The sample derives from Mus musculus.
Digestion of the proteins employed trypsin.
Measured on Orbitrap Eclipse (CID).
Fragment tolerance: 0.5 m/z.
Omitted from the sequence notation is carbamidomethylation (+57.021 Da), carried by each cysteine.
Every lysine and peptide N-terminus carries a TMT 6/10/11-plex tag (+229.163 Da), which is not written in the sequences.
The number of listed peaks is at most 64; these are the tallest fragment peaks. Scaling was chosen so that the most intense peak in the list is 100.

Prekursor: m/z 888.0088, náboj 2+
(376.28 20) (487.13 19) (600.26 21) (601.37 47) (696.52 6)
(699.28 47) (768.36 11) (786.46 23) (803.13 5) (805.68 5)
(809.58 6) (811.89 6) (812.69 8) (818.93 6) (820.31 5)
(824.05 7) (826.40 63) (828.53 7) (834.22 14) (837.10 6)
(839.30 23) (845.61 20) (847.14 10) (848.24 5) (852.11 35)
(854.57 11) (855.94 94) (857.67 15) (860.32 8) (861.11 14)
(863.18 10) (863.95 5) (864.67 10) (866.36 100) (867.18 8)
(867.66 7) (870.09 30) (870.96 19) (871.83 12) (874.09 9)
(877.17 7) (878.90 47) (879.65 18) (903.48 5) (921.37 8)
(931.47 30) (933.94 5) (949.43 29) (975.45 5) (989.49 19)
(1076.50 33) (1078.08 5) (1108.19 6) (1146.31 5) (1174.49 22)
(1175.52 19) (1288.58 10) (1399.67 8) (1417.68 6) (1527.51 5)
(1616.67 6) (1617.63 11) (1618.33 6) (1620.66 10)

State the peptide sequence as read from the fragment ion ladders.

Precursor: m/z 888.0088; charge: 2+; neutral mass: 1774.003 Da.

Beginning at water plus a proton (19.018), read the y ions from the C-terminus:
y1 376.28: +357.26 = K(+229.16)
y3 601.37: +225.09 = possibly P + Q
y5 826.40: +225.03 = possibly P + Q
y6 989.49: +163.09 = Y
y7 1076.50: +87.01 = S
y9 1288.58: +212.08 = possibly D + P, or L/I + V
y10 1417.68: +129.10 = E
Subtracting the last y ion from MH+: 357.33 = Q with the terminal +229.16

b series read N-terminus first; origin at a proton (1.007):
b2 487.13: +486.12 = possibly A + W, or C(+57.02) + P, or E + Q, or R + T, after taking off the terminal +229.16
b3 600.26: +113.13 = L/I
b4 699.28: +99.02 = V
b5 786.46: +87.18 = S
b6 949.43: +162.97 = Y
b8 1174.49: +225.06 = possibly P + Q
Mass difference, last b ion to MH+ minus H2O: 582.51 = a gap, left open

Combined: QELVSY<gap 225.06><gap 225.09>K. These steps give only the mass of each gap. L = Leu or Ile.

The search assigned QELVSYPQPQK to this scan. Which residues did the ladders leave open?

PQ weighs 225.111, for the gap of 225.06.
PQ weighs 225.111, for the gap of 225.09.
Total: 1774.003 Da calculated, 1774.003 Da from the precursor.

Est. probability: 0.99
Assigned peaks: y1 at 376.28 | b2 at 487.13 | b3 at 600.26 | y3 at 601.37 | b4 at 699.28 | b5-18 at 768.36 | b5 at 786.46 | y5 at 826.40 | precursor-18(2+) at 878.90 | a6 at 921.37 | b6-18 at 931.47 | b6 at 949.43 | y6 at 989.49 | y7 at 1076.50 | b8 at 1174.49 | y9 at 1288.58 | y10 at 1417.68